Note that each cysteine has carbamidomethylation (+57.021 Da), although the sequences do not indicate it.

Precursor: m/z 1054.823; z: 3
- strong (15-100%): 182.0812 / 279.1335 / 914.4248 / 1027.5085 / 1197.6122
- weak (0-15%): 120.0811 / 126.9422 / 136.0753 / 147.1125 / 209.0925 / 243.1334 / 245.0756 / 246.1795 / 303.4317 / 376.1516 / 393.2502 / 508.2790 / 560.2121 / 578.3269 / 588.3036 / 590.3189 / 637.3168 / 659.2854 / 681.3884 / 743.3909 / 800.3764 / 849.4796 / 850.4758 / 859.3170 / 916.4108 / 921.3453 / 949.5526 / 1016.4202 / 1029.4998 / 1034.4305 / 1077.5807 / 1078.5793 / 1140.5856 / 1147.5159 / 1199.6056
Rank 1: LSDEDVDM[+15.9949]LLQGFEDNQGLINYEDFVK, 0.99
PTMs: oxidation on M8
Formula: C138H208N32O51S
Explained intensity: 51%
Precursor neutral mass: 3161.447 Da
Assignments: 147.11 = y1 +K, 246.18 = y2 +V, 393.25 = y3 +F, 508.28 = y4 +D, 637.32 = y5 +E, 800.38 = y6 +Y, 914.42 = y7 +N, 1027.51 = y8 +I, 1140.59 = y9 +L, 1197.61 = y10 +G, 560.21 = b5, 659.29 = b6 +V, 921.35 = b8 +DM[+15.9949], 1034.43 = b9 +L, 1147.52 = b10 +L, 1016.42 = b9-H2O, 245.08 = internal-DE, 376.15 = internal-DM[+15.9949]L, 120.08 = imm(F), 136.08 = imm(Y)

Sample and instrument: Protease for the digest: trypsin. For these spectra the fragmentation method was HCD.